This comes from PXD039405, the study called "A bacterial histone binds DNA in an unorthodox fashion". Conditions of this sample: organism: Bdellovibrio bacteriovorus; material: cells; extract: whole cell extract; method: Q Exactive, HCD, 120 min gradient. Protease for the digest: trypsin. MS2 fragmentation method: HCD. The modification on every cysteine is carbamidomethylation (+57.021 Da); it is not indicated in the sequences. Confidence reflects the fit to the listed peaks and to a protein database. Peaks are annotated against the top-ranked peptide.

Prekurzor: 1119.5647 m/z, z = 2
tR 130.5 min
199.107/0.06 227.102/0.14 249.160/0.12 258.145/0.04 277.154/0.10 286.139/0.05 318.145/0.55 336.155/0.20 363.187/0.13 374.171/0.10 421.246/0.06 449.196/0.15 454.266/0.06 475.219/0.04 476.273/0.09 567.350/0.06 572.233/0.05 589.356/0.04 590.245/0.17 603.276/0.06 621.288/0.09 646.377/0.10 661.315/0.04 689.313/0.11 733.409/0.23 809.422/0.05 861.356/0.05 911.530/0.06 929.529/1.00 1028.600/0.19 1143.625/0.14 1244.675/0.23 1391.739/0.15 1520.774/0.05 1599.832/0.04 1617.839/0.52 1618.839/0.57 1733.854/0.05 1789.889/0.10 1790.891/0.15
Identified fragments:
929.529	y9
1618.839	y15 iso1
318.145	b3-H2O
1617.839	y15
733.409	y7
1244.675	y12
336.155	b3
1028.600	y10
590.245	int PEFTD
1790.891	y17 iso1
1391.739	y13
1143.625	y11
227.102	int PE
363.187	y3
249.160	int YL-CO
689.313	int PEFTDV
277.154	int YL
1789.889	y17
646.377	y6
374.171	int PEF
621.288	b6
476.273	y4
454.266	int PVSGL
567.350	int PVSGLL
603.276	b6-H2O
199.107	int PE-CO
809.422	y15²⁺
286.139	int LGD
1520.774	y14
475.219	int PEFT
589.356	y5
258.145	y2-H2O
1599.832	y15-H2O
Top candidate: ATYLGDPEFTDVPVSGLLSEK
Confidence: 0.99
Modifications: none
Elemental formula: C101H156N22O35
Calculated mass: 2237.1103 Da
Precursor error: +2.0 ppm
Share of listed intensity explained: 93%
Cleavages seen: 14 of 20
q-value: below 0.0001
Source protein: Glutathione hydrolase proenzyme (ggt, Q6MHR2)
Order not fixed by the main ion series: A1-Y3, G5-D6, P13-V14, S19-K21